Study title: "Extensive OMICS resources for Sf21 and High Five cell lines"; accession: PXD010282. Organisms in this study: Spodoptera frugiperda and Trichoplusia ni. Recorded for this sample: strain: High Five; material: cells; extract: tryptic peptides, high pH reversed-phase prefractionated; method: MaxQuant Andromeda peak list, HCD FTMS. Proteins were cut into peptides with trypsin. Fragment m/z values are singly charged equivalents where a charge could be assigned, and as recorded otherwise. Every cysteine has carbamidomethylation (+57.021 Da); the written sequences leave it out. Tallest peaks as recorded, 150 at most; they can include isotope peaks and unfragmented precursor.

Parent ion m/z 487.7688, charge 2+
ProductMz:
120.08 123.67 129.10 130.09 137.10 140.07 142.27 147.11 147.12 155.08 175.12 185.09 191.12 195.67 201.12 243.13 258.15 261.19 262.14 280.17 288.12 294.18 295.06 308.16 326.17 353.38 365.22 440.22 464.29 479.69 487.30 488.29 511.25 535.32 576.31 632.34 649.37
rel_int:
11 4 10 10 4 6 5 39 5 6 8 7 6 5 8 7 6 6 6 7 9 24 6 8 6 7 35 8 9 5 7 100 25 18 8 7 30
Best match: (pyro)-QTLNAVAFK (99%)
Chemical formula: C45H71N11O13; Theoretical neutral mass: 973.5233 Da; Precursor error: -0.2 ppm; Bond coverage: 6 of 8; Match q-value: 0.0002; Residues the ladder does not order: Q1-L3
Identified fragments: 120.08 immonium F; 129.10 y1-18; 130.09 y1-17; 147.11 y1; 185.09 a2; 294.18 y2; 308.16 b3-18; 326.17 b3; 365.22 y3; 440.22 b4; 464.29 y4; 511.25 b5; 535.32 y5; 632.34 y6-17; 649.37 y6